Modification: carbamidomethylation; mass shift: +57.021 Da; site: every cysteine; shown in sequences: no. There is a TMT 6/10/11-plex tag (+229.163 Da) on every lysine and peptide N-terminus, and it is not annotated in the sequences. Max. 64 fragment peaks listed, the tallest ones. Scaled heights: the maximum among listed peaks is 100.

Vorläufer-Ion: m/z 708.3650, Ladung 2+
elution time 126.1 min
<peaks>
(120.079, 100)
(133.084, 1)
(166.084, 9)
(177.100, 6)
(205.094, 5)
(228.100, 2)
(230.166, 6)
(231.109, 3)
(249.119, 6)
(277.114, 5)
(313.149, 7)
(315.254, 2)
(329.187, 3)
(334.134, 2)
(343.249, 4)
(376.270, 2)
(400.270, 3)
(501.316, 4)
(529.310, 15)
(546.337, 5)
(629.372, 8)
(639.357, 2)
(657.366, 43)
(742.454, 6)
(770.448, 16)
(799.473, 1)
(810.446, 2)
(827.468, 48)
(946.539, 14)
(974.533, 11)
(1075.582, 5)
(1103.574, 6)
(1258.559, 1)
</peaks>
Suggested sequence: LGEQLGFEFF
Confidence: 99%
Not ruled out: -
Modified residues: only the fixed ones | Formula: C66[13C]4H99N12[15N]O18 | Calculated monoisotopic mass: 1414.7336 Da | Precursor error: -12.8 ppm | Explained intensity: 95% | Taxon: Mus musculus | Precursor neutral mass: 1414.715 Da | Peptide ends: one end was not made by the enzyme | Order taken from the database: none
Fragment matches:
120.079	imm(F)
166.084	y1
177.100	internal GF-CO
205.094	internal GF
230.166	whole tag
249.119	internal FE-CO
277.114	internal FE
313.149	y2
315.254	a1
334.134	internal GFE
343.249	b1
400.270	b2
501.316	a3
529.310	b3
629.372	a4
639.357	b4-H2O
657.366	b4
742.454	a5
770.448	b5
799.473	a6
810.446	b6-NH3
827.468	b6
946.539	a7
974.533	b7
1075.582	a8
1103.574	b8

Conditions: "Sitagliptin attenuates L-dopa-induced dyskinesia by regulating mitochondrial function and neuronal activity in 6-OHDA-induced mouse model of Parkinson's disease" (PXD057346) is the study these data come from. The sample under study is from Mus musculus. Conditions of this sample: run type: fraction series; material: striatum; mixed conditions: vehicle + L-dopa and sitagliptin + L-dopa; fraction: fraction 05. The digesting enzyme was trypsin. Tandem mass spectra were obtained on Orbitrap Exploris 240 by means of HCD fragmentation.